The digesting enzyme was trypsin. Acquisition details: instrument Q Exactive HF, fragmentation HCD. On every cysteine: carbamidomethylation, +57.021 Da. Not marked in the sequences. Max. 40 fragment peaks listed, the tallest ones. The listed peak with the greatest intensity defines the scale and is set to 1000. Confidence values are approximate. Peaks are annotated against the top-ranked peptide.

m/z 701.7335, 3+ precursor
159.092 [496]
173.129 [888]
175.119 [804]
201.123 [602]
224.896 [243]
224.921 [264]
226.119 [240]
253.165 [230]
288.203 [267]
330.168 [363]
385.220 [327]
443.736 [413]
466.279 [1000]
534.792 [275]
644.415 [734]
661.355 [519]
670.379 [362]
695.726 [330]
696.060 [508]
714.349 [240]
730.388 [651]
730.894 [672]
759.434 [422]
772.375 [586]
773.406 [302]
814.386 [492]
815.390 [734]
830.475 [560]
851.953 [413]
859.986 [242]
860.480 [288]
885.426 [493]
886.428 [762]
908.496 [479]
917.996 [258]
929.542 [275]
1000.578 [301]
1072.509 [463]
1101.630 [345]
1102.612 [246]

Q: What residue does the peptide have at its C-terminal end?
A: Arginine, i.e. R.

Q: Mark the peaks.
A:
175.12  y1
288.20  y2
644.42  y6
759.43  y7
830.48  y8
929.54  y9
1000.58  y10
1101.63  y11
859.99  y16++
385.22  b3
730.39  b13++
851.95  b16++
908.50  b17++
253.17  b2-NH3
661.36  b5-NH3
443.74  b7-NH3++
695.73  prec-H2O+++
696.06  prec-NH3+++
226.12  internal PQ
730.89  b13++ isotope
860.48  y16++ isotope

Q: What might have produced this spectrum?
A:
1) IRDRHPQVTAVADTAALIR (prob. 99%)
Another precursor seems to contribute: SLEWATSCPPPR, 2+, precursor 700.84. Ions: b2 201.12, b3 330.17, y4 466.28, y7 814.39, y8 885.43